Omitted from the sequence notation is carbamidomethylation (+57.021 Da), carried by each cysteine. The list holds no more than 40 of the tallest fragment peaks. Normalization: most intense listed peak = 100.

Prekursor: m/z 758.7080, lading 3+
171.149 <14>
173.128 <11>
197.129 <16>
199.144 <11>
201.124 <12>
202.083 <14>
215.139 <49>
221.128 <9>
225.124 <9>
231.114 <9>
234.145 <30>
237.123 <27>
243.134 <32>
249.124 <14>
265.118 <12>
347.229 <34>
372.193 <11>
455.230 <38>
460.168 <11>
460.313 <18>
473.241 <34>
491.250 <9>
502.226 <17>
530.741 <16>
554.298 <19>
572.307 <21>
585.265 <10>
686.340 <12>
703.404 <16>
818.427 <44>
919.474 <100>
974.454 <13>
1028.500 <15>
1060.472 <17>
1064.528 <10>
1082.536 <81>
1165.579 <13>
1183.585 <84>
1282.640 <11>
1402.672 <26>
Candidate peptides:
1. ELFTVNSSNVTYTDNEILSK, very strong
PTMs: none
Molecular formula: C99H156N24O37
Calculated monoisotopic mass: 2273.1063 Da
Mass error: -1.8 ppm
Explained intensity: 77%
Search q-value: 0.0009
Matched peaks:
171.149 <14> (?)
173.128 <11> (internal TV-28)
197.129 <16> (?)
199.144 <11> (?)
201.124 <12> (internal TV)
202.083 <14> (internal NS)
215.139 <49> (a(2))
221.128 <9> (internal FT-28)
225.124 <9> (b(2)-18)
231.114 <9> (internal FT-18)
234.145 <30> (y(2))
237.123 <27> (internal TY-28)
243.134 <32> (b(2))
249.124 <14> (internal FT)
265.118 <12> (internal TY)
347.229 <34> (y(3))
372.193 <11> (b(3)-18)
455.230 <38> (?)
460.168 <11> (internal TDNE)
460.313 <18> (y(4))
473.241 <34> (b(4)-18)
491.250 <9> (b(4))
502.226 <17> (?)
530.741 <16> (?)
554.298 <19> (?)
572.307 <21> (b(5)-18)
585.265 <10> (?)
686.340 <12> (?)
703.404 <16> (y(6))
818.427 <44> (y(7))
919.474 <100> (y(8))
974.454 <13> (b(9)-18)
1028.500 <15> (?)
1060.472 <17> (?)
1064.528 <10> (y(9)-18)
1082.536 <81> (y(9))
1165.579 <13> (y(10)-18)
1183.585 <84> (y(10))
1282.640 <11> (?)
1402.672 <26> (?)

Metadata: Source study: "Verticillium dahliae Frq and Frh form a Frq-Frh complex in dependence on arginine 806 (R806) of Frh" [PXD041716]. The sample under study is from Verticillium dahliae JR2. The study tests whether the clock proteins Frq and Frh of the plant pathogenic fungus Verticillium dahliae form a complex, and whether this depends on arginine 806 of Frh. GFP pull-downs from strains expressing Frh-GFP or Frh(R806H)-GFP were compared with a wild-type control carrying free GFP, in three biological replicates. Recorded for this sample: strain: JR2; material: mycelium; medium: simulated xylem medium; time: 2 days; extract: GFP pull-down eluate. Digestion was done with trypsin. MS instrument: Q Exactive HF. Multiply charged fragments may be listed at their singly charged m/z, since the data were charge-deconvoluted.